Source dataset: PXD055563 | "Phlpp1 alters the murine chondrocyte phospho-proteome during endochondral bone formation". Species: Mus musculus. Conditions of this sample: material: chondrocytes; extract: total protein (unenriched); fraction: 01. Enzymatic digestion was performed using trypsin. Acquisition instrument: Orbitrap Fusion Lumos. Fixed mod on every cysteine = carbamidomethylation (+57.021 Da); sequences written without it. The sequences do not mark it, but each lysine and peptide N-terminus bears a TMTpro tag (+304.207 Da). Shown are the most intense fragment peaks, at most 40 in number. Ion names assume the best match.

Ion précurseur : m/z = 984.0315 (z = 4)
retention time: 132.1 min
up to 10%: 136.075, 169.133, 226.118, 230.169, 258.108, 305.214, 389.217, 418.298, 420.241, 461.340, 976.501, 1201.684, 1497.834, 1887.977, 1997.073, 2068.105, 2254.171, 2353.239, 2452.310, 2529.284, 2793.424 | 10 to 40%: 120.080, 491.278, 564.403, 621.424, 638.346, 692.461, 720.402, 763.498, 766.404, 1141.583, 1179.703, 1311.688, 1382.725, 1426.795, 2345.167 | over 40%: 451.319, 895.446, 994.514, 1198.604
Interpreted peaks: 451.319 (y1 +K); 564.403 (y2 +L); 621.424 (y3 +G); 692.461 (y4 +A); 763.498 (y5 +A); 1179.703 (y9); 2254.171 (y20); 2353.239 (y21 +V); 2452.310 (y22 +V); 420.241 (b1 +D); 491.278 (b2 +A); 638.346 (b3 +F); 766.404 (b4 +Q); 895.446 (b5 +E); 994.514 (b6 +V); 1141.583 (b7 +F); 1198.604 (b8 +G); 1311.688 (b9 +L); 1382.725 (b10 +A); 1887.977 (b15); 2345.167 (b20); 2529.284 (b22 +IA); 976.501 (b6-H2O); 226.118 (internal PQ); 258.108 (internal QE); 389.217 (internal FGLA); 120.080 (imm(F)); 136.075 (imm(Y)); 305.214 (cleaved tag)
Ranking:
- DAFQEVFGLAVVVGEAGQSNIAPQPVGYAAGLK plus a sodium ion in place of a proton (+21.982 Da), site not determined, fairly high, 90%
Protein: Protein PRRC1 (Prrc1, Q3UPH1)
Taxon: Mus musculus
Precursor neutral mass: 3932.097 Da